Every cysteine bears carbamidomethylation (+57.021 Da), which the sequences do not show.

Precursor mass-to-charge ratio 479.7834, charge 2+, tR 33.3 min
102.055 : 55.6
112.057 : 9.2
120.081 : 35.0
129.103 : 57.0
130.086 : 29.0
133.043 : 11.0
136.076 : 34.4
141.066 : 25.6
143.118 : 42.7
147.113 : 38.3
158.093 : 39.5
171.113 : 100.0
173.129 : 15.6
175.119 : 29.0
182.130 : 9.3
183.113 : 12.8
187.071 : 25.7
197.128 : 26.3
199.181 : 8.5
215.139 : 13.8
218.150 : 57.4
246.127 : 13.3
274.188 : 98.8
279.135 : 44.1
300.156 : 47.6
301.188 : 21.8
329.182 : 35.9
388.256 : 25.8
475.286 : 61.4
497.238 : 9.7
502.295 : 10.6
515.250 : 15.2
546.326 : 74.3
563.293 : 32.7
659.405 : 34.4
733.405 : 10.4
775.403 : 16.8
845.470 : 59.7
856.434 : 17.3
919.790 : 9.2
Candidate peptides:
  LGEIASGIAK (almost certain, 99%)
Modified residues: none
Chemical formula: C42H75N11O14
Backbone bonds with an ion: 8 of 9
Peak identities: 171.113 (b2) | 546.326 (y6) | 475.286 (y5) | 845.470 (y9) | 218.150 (y2) | 129.103 (y1-H2O) | 102.055 (imm(E)) | 300.156 (b3) | 143.118 (a2) | 147.113 (y1) | 329.182 (int IASG) | 659.405 (y7) | 130.086 (y1-NH3) | 388.256 (y4) | 187.071 (int GE)

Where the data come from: The sample: organism: Treponema pedis; material: cell pellet. Protease used: trypsin. What were the spectra measured on? Q Exactive.